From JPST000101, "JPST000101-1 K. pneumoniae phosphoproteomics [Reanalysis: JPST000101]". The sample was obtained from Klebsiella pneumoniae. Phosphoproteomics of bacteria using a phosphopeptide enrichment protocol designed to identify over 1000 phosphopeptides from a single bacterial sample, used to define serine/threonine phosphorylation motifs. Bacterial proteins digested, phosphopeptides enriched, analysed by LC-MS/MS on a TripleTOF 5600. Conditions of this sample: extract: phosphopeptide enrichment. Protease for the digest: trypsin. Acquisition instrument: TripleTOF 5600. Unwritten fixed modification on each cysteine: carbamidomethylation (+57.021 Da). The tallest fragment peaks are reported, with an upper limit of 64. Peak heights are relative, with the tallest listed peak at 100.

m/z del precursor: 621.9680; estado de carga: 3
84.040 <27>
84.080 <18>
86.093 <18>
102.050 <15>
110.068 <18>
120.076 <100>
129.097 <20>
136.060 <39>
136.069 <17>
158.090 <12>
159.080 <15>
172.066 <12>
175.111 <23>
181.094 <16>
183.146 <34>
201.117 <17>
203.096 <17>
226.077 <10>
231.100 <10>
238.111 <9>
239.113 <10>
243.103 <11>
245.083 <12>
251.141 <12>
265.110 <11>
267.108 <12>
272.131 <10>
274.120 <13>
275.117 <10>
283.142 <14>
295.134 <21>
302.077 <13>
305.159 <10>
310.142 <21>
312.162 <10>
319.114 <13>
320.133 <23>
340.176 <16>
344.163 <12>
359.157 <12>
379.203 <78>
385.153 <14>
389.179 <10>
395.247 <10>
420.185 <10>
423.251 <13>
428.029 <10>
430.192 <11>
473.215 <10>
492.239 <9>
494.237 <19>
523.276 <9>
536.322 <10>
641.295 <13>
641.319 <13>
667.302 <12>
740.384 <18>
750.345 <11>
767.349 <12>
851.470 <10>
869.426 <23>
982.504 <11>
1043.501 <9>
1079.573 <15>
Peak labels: 379.203 [y3 +GFR]; 494.237 [y4 +D]; 641.295 [y5 +F]; 740.384 [y6 +V]; 869.426 [y7 +E]; 982.504 [y8 +I]; 1079.573 [y9 +P]; 231.100 [b2 +TE]; 359.157 [b3 +Q]; 158.090 [y1-NH3]; 305.159 [y2-NH3]; 239.113 [y4-NH3++]
Possible peptides:
  TEQNPGGTPIEVFDGFR - confident, 99%
Modifications: none
Molecular formula: C82H122N22O28
Cleavages seen: 9 of 16
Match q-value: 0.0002
Order not fixed by the main ion series: T1-E2, N4-T8, G15-R17